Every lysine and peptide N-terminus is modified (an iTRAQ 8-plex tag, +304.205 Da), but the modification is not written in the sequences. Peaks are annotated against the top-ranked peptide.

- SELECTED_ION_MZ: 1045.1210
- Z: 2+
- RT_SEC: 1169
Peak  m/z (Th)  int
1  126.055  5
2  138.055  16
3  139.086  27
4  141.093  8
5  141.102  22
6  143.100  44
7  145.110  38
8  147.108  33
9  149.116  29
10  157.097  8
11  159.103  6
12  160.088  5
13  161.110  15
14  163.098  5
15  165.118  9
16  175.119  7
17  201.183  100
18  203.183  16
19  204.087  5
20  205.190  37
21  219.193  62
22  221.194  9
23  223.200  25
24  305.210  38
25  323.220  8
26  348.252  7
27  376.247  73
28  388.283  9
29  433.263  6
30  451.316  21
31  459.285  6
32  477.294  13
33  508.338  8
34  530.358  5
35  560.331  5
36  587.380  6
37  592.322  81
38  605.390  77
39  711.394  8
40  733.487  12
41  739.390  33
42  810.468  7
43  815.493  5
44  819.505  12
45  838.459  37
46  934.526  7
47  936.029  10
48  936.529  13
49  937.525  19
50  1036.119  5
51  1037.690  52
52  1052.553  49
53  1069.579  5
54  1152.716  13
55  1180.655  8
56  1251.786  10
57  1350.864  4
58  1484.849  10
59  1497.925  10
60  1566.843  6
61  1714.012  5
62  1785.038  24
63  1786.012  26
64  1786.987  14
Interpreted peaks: [(451.316, "y1 +K"), (508.338, "y2 +G"), (605.390, "y3 +P"), (1037.690, "y4 +K"), (1152.716, "y5 +D"), (1251.786, "y6 +V"), (1350.864, "y7 +V"), (1497.925, "y8 +F"), (376.247, "b1 +A"), (477.294, "b2 +T"), (592.322, "b3 +D"), (739.390, "b4 +F"), (838.459, "b5 +V"), (937.525, "b6 +V"), (1052.553, "b7 +D"), (1484.849, "b8 +K"), (587.380, "y3-H2O"), (459.285, "b2-H2O"), (348.252, "a1"), (711.394, "a4"), (810.468, "a5"), (1036.119, "p-H2O++"), (530.358, "KP internal"), (305.210, "cleaved tag")]
Call: ATDFVVDKPGK
Estimated confidence: 0.99
Elemental formula: C74[13C]21H157N22[15N]3O26
Calculated mass: 2088.2347 Da
Share of listed intensity explained: 46%
Bonds covered: 10 of 10
Protein: Isocitrate dehydrogenase [NADP] (A0A3Q1G8R7)
Position in protein: 182-192
Observed mass: 2088.227 Da
Residues the ladder does not order: none

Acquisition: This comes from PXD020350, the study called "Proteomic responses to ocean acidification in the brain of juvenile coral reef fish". The biological material was derived from Acanthochromis polyacanthus. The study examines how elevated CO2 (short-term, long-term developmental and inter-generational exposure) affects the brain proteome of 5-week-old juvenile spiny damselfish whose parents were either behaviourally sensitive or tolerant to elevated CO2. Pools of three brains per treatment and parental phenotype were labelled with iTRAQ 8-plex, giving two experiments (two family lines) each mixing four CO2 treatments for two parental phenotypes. Proteins were cut into peptides with trypsin. The instrument was Q Exactive HF.